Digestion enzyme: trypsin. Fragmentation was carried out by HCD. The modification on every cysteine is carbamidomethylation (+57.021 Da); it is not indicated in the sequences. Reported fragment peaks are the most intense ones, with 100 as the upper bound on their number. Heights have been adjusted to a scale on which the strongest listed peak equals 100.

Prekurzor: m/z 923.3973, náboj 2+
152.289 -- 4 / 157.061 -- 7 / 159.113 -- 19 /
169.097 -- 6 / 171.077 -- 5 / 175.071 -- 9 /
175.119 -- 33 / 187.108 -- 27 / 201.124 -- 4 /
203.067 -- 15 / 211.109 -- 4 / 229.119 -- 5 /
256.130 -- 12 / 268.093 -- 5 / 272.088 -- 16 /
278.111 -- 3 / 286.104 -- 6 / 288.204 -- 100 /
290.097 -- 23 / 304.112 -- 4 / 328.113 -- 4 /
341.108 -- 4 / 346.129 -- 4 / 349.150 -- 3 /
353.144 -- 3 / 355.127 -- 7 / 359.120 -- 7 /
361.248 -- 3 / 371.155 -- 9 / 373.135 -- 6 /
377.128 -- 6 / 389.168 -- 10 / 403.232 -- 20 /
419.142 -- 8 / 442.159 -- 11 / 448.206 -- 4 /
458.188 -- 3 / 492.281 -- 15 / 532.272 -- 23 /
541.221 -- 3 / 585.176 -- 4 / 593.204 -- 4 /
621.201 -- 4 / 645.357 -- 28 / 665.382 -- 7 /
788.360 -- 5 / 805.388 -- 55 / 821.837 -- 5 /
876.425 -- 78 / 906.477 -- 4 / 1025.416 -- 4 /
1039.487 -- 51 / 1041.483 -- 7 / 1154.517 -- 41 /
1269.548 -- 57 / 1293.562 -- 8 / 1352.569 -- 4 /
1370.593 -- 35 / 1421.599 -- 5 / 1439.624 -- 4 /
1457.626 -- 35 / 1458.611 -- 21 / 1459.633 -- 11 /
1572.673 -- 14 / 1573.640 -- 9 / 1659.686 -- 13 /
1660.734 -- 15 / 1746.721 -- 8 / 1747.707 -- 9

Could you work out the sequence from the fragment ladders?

Precursor m/z = 923.3973, charge = 2+, neutral mass = 1844.780 Da.

The y series goes from the C-terminus, and its starting value is water plus a proton (19.018):
y1 175.119: +156.101 = R
y2 288.204: +113.085 = L/I
y3 403.232: +115.028 = D
y4 532.272: +129.040 = E
y5 645.357: +113.085 = L/I
y6 805.388: +160.031 = C(+57.02)
y7 876.425: +71.037 = A
y8 1039.487: +163.062 = Y
y9 1154.517: +115.030 = D
y10 1269.548: +115.031 = D
y11 1370.593: +101.045 = T
y12 1457.626: +87.033 = S
y14 1659.686: +202.060 = possibly A + M, or D + S (order not shown)
y15 1746.721: +87.035 = S
Subtracting the last y ion from MH+: 99.07 = V

b series (read from the N-terminus; start 1.007, a proton):
b2 187.108: +186.101 = possibly S + V (order not shown)
b4 389.168: +202.060 = possibly A + M, or D + S (order not shown)

So far the sequence reads VS<202.060>STDDYACLEDLR, with masses in place of the unread parts. Any L could be I.

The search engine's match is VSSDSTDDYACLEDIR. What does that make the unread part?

SD accounts for the 202.060 gap (calc. 202.059).
Calculated mass 1844.773 Da; observed 1844.780 Da.

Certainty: confident, 99%
Matched peaks:
ion	m/z
int(SS-H2O)	157.06
a2	159.11
b2-H2O	169.10
int(SS)	175.07
y1	175.12
b2	187.11
int(DI-CO)	201.12
int(SD)	203.07
int(DI)	229.12
b3-H2O	256.13
int(SSD-H2O)	272.09
int(DST-H2O)	286.10
y2	288.20
int(SSD)	290.10
int(DST)	304.11
b4-H2O	371.16
int(SSDS)	377.13
b4	389.17
y3	403.23
int(DSTD)	419.14
b5-H2O	458.19
y4	532.27
y5	645.36
y6-NH3	788.36
y6	805.39
y14-NH3++	821.84
y7	876.43
y8	1039.49
y9	1154.52
y10	1269.55
y11	1370.59
y12-H2O	1439.62
y12	1457.63
y14	1659.69
y15	1746.72